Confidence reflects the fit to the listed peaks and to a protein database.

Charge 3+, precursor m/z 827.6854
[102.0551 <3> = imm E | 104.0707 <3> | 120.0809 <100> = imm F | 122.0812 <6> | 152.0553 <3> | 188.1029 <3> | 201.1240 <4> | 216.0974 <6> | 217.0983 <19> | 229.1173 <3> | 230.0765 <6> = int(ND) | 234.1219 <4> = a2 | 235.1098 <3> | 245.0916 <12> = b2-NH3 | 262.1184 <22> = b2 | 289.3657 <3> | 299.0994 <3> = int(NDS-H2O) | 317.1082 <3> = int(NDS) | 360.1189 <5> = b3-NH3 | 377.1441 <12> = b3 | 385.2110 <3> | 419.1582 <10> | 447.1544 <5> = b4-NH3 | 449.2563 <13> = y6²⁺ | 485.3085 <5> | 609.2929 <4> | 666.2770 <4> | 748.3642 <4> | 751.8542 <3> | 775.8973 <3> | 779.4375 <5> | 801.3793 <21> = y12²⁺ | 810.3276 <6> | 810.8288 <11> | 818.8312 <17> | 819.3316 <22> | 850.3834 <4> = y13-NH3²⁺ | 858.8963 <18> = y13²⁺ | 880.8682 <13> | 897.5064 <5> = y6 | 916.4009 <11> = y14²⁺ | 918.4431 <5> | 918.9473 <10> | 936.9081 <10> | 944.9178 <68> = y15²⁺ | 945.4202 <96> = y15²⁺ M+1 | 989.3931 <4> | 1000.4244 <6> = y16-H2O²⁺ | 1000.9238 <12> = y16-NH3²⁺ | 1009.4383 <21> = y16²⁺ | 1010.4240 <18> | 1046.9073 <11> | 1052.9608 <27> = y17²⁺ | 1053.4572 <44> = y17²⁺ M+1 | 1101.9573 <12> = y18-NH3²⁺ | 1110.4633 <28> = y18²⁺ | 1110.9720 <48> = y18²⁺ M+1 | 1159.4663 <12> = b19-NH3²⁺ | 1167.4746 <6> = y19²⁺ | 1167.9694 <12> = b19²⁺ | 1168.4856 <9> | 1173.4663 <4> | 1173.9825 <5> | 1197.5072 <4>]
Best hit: FNDSEGDDTEETEDYRQFRK
ID confidence: 99%
Modifications: none
Chemical formula: C103H149N29O43
Theoretical neutral mass: 2480.0364 Da
Mass error: -0.8 ppm
Matched intensity: 73%
Protein match: Bcl-2-associated transcription factor 1 (BCLAF1, Q9NYF8)
Protein positions: 394-413
Species: Homo sapiens
Observed mass: 2480.034 Da
Residues whose order the peaks leave open: T9-D14, Y15-R19

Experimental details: Sample origin: Homo sapiens. Experimental condition: method: Q Exactive, LC-MS/MS. The digesting enzyme was trypsin. Dissociation method: HCD.